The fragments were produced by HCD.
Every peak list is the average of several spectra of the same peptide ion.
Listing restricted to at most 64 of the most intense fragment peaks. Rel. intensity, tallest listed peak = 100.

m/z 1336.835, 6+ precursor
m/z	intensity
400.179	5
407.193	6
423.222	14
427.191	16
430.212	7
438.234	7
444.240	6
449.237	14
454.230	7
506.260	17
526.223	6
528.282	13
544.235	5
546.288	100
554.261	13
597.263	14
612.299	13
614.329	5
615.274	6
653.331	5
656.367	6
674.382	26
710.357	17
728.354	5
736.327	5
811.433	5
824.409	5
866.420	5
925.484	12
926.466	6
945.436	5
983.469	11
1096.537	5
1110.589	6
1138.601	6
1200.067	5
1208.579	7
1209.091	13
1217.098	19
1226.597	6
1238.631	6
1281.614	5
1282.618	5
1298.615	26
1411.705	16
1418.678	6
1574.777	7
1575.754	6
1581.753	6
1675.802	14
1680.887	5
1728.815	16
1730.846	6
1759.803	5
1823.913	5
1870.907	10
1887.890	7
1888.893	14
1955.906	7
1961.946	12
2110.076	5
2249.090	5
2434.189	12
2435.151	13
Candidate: STSGGTAALGC[+57.0215]LVKDYFPEPVTVSWNSGALTSGVHTFPAVLQSSGLYSLSSVVTVPSSSLGTQTYIC[+57.0215]NVNHKPSNTK, uncertain
Annotated peaks:
546.288  y5+
674.382  y6+
1298.615  y11+
1217.098  y22++
506.260  int(VKDY)
1728.815  b17+
1411.705  y12+
423.222  int(PEPV)
1675.802  y14+
449.237  y4+
1888.893  y16-NH3+ 13C
554.261  int(KDYF)
1209.091  y22-NH3++ 13C
528.282  y5-H2O+
925.484  y8+
1961.946  y17+
1574.777  y13+
1208.579  y22-NH3++
454.230  y8-H2O++
430.212  int(GC[+57.0215]LV)
1887.890  y16-NH3+
1138.601  y10+
615.274  b8-H2O+
1581.753  b16+
656.367  y6-H2O+
407.193  int(KDY)
1418.678  b15+
1575.754  b31-NH3++
1282.618  y11-NH3+ 13C
1281.614  y11-NH3+
728.354  b9-H2O+
544.235  b7-H2O+
400.179  int(PSNT)
2249.090  y20+
811.433  y7+
945.436  b11-H2O+